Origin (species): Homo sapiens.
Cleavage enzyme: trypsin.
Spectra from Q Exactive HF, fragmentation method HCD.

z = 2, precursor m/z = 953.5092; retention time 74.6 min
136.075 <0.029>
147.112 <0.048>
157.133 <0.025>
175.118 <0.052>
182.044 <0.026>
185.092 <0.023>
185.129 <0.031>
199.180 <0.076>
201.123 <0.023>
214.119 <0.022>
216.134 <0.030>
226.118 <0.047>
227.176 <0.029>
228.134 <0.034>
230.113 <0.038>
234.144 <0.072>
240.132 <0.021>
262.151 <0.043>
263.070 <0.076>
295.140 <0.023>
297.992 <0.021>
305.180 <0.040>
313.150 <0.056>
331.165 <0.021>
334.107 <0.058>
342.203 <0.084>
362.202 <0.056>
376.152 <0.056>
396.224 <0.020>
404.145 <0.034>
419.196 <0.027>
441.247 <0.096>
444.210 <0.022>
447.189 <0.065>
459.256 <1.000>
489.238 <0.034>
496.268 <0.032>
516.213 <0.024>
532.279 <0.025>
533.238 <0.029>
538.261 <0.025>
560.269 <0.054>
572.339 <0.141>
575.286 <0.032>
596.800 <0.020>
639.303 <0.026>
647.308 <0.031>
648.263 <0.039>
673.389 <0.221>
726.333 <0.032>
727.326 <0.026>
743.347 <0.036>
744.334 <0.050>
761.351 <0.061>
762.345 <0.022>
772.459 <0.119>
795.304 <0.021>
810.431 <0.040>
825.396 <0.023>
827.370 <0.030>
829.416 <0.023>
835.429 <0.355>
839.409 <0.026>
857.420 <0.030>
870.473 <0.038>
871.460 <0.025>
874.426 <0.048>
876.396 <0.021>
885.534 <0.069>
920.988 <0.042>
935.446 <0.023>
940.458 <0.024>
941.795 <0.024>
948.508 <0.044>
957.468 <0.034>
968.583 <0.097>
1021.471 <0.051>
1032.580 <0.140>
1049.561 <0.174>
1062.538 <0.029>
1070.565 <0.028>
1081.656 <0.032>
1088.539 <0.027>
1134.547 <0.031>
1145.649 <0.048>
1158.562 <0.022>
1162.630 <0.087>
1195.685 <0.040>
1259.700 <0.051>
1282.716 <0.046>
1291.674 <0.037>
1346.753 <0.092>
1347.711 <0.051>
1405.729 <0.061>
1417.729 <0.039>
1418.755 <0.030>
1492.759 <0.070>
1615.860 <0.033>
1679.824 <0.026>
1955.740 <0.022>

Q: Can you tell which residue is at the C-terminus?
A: K, lysine.

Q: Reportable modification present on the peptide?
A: Yes, as follows: oxidation on M4 and oxidation on M9.

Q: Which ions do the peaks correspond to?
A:
459.256	y5
673.389	y7
572.339	y6
1032.580	y10
772.459	y8
441.247	y5-H2O
1346.753	y13
342.203	b3
263.070	DM(ox) internal
199.180	a2
234.144	y2
885.534	y9
447.189	LDM(ox)A internal
761.351	b7
334.107	DM(ox)A internal
376.152	LDM(ox) internal
313.150	PGAS internal
362.202	y4
560.269	b5
1021.471	b9
1259.700	y12
744.334	b7-NH3
1145.649	y11
147.112	y1
874.426	b8
226.118	PGA internal
305.180	y3
810.431	b8-CH4SO
743.347	b7-H2O
228.134	NI internal
957.468	b9-CH4SO
489.238	b4
1081.656	y11-CH4SO
647.308	b6
1134.547	b10
857.420	b8-NH3
216.134	y2-H2O
227.176	b2
1679.824	y16
532.279	a5
201.123	VT internal

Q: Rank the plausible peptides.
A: ILDM(ox)ASNIM(ox)IVTLPGASK - 90%

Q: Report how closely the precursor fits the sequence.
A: The calculated m/z comes out at 953.5048, for an error of +4.6 ppm.

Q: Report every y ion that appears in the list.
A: y1, y2, y3, y4, y5, y6, y7, y8, y9, y10, y11, y12, y13 and y16.

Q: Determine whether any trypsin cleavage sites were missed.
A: No, none.

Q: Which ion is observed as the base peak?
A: m/z 459.256 is assigned as y5, that is, the last 5 residues (PGASK), charge 1+.